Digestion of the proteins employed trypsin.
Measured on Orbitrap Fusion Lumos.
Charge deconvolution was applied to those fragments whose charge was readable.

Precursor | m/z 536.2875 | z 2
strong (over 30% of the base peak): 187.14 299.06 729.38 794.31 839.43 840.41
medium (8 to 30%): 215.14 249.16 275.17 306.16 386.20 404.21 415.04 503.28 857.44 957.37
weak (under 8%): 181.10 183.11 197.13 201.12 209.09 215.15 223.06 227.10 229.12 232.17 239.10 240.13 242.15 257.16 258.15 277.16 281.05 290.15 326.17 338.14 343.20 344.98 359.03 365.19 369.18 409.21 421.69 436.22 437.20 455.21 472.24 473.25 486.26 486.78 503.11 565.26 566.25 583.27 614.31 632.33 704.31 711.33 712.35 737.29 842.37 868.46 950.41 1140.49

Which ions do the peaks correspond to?
275.17 y2 +QK; 404.21 y3 +E; 503.28 y4 +V; 632.33 y5 +E; 729.38 y6 +P; 365.19 y6++; 857.44 y7 +Q; 215.14 b2 +TI; 343.20 b3 +Q; 257.16 y2-H2O; 258.15 y2-NH3; 386.20 y3-H2O; 486.26 y4-NH3; 614.31 y5-H2O; 712.35 y6-NH3; 839.43 y7-H2O; 840.41 y7-NH3; 197.13 b2-H2O; 326.17 b3-NH3; 187.14 a2; 201.12 internal EV-CO; 209.09 internal PE-H2O; 227.10 internal PE; 229.12 internal EV; 242.15 internal IQ; 455.21 internal PEVE; 583.27 internal PEVEQ

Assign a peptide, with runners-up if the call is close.
  TIQPEVEQK (near certain, 99%)

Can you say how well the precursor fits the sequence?
Using the theoretical m/z of 536.2877, one obtains an error of -0.3 ppm.